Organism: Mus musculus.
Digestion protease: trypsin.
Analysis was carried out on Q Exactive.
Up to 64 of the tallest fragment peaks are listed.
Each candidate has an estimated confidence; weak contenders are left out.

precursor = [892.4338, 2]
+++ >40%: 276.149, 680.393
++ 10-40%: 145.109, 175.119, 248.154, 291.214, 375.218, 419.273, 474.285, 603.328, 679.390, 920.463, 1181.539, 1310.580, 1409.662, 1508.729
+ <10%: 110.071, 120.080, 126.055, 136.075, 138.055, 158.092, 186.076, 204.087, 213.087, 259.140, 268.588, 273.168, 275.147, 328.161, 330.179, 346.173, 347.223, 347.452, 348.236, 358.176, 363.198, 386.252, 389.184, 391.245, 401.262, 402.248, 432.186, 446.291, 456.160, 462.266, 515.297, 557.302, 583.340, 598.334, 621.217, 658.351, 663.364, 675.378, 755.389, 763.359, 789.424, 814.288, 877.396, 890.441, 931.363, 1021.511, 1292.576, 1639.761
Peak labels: y1 = 175.119, y3 = 363.198, y4 = 462.266, y6 = 675.378, y7 = 789.424, y8 = 920.463, y9 = 1021.511, y10 = 1181.539, y11 = 1310.580, y12 = 1409.662, b1 = 276.149, b2 = 375.218, b3 = 474.285, b4 = 603.328, b5 = 763.359, y1-17 = 158.092, y2-17 = 259.140, y3-17 = 346.173, y6-17 = 658.351, y11-18 = 1292.576, a1 = 248.154, a2 = 347.223, a3 = 446.291, NNV internal = 328.161, intact tag = 145.109
Peptide candidates:
  [iTRAQ4plex]-MVVEC[Carbamidomethyl]TMNNVVSTR 0.99
Modified residues: an iTRAQ 4-plex tag on the N-terminus and carbamidomethylation on C5 | Error: -1.0 ppm | Matched intensity: 51% | Bonds covered: 11 of 13 | Protein: Fatty acid-binding protein 9 (Fabp9, O08716) | Residues: 114-127 | Protein's organism: Mus musculus | Neutral mass: 1782.853 Da